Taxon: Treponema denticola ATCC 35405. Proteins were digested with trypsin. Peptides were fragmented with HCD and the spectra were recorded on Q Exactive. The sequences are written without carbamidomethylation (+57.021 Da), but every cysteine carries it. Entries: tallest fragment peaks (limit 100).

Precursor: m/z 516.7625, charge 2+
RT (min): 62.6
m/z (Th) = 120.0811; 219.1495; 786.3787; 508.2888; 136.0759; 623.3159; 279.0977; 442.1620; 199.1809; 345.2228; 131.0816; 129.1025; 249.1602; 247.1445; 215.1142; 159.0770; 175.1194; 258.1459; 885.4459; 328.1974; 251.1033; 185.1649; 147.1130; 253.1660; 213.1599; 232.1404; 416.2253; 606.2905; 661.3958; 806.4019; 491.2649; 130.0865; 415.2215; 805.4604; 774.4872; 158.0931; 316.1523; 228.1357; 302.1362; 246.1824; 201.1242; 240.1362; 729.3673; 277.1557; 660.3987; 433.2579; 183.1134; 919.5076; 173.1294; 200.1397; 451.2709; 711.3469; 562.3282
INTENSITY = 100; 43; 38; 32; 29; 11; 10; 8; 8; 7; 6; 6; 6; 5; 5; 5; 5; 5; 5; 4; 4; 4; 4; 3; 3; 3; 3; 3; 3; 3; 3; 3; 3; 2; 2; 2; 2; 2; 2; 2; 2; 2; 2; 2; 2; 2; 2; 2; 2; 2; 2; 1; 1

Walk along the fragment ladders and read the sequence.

Precursor at m/z 516.7625 and 2+, hence neutral mass 1031.510 Da.

y-ion series, C-terminus onward, starting at 19.018 (water plus a proton):
y2 232.1404: +213.1226 = a gap consistent with G + R, or N + V
y3 345.2228: +113.0824 = L/I
y4 508.2888: +163.0660 = Y
y5 623.3159: +115.0271 = D
y6 786.3787: +163.0628 = Y
y7 885.4459: +99.0672 = V
MH+ - last y ion: 147.07 = F

Result: FVYDYL[213.1226 Da], incomplete where a mass is shown. Each L may be isoleucine.

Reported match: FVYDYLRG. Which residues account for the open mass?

- RG: calculated 213.123, observed 213.1226
Peptide mass: 1031.508 Da (calculated).

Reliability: 0.99
Peak identities: y2 +RG 232.1404, y3 +L 345.2228, y4 +Y 508.2888, y5 +D 623.3159, y6 +Y 786.3787, y7 +V 885.4459, b2 +FV 247.1445, y2-NH3 215.1142, y3-NH3 328.1974, y4-NH3 491.2649, y5-NH3 606.2905, a2 219.1495, internal-YL-CO 249.1602, internal-YD-CO 251.1033, internal-YL 277.1557, internal-YD 279.0977, internal-YLR 433.2579, internal-YDY 442.1620, immonium F 120.0811, immonium Y 136.0759